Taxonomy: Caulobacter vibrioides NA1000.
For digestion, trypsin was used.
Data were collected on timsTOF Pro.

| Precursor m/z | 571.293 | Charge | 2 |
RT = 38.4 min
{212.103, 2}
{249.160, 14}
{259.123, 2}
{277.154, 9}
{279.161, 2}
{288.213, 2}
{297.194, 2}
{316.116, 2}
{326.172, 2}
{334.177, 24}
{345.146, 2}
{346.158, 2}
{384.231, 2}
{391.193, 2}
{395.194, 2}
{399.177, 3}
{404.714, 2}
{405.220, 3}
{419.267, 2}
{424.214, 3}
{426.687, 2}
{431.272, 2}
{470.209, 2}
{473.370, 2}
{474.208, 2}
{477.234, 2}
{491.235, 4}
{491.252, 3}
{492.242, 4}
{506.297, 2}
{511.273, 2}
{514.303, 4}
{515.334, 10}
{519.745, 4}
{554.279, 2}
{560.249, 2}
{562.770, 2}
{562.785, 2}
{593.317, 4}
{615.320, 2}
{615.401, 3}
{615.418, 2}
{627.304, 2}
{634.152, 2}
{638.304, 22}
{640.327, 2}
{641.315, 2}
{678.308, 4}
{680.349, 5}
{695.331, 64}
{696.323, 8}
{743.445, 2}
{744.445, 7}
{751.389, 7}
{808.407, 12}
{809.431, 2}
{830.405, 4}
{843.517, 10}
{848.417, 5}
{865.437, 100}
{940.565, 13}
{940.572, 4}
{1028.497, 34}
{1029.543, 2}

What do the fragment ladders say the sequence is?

Taking the precursor at m/z 571.293 with its charge of 2+, we get a neutral mass of 1140.571 Da.

y series read C-terminus first; origin at water plus a proton (19.018):
y? 491.235: +472.217 = an unread stretch
y? 638.304: +147.069 = F
y? 695.331: +57.027 = G
y? 808.407: +113.076 = L/I
y? 865.437: +57.030 = G
y? 1028.497: +163.060 = Y
What is left from the last y ion to MH+: 113.08 = L/I

Stepping through the b ions from the N-terminus, beginning from a proton (1.007):
b2 277.154: +276.147 = tentatively L/I + Y, order unknown
b3 334.177: +57.023 = G

Together the steps give LYGLGF{472.217}, with each open stretch written as its mass. L is written for L/I.

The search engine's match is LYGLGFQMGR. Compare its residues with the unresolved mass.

QMGR accounts for the 472.217 gap (calc. 472.222).
Its calculated mass is 1140.575 Da, and the precursor gives 1140.571.

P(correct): 0.99
Peak annotations:
mz,ion
249.160,a2
277.154,b2
334.177,b3
346.158,y3-NH3
404.714,y7^2+
474.208,y4-NH3
491.235,y4
562.785,p-NH3^2+
638.304,y5
678.308,y6-NH3
695.331,y6
808.407,y7
848.417,y8-NH3
865.437,y8
1028.497,y9